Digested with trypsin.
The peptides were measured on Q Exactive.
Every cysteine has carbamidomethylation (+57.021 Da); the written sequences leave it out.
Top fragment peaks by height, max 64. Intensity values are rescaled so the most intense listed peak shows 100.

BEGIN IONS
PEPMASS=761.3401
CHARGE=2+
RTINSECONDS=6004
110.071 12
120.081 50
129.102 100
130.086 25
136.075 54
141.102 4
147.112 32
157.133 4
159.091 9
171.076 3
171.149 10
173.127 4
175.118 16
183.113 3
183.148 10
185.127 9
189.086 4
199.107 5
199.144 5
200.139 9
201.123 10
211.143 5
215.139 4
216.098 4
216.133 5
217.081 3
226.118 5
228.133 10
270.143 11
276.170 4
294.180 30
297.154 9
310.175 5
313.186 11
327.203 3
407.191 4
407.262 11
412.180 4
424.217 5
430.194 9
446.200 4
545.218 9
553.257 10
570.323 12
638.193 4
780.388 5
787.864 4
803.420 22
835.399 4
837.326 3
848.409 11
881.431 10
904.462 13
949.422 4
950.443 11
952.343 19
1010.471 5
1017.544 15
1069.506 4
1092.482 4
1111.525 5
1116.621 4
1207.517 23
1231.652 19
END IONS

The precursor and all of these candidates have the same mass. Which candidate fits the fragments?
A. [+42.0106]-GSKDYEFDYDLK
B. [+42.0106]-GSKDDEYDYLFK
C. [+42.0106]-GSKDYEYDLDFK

[+42.0106]-GSKDDEYDYLFK, listed as B.

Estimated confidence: almost certain
Peaks accounted for: y1 147.11; y2 294.18; y3 407.26; y4 570.32; y6 848.41; y8 1092.48; y9 1207.52; b4 430.19; b5 545.22; b7 837.33; b8 952.34; y1-H2O 129.10; y1-NH3 130.09; y2-H2O 276.17; b3-H2O 297.15; b4-H2O 412.18; int(SK) 216.13; F immonium 120.08; Y immonium 136.08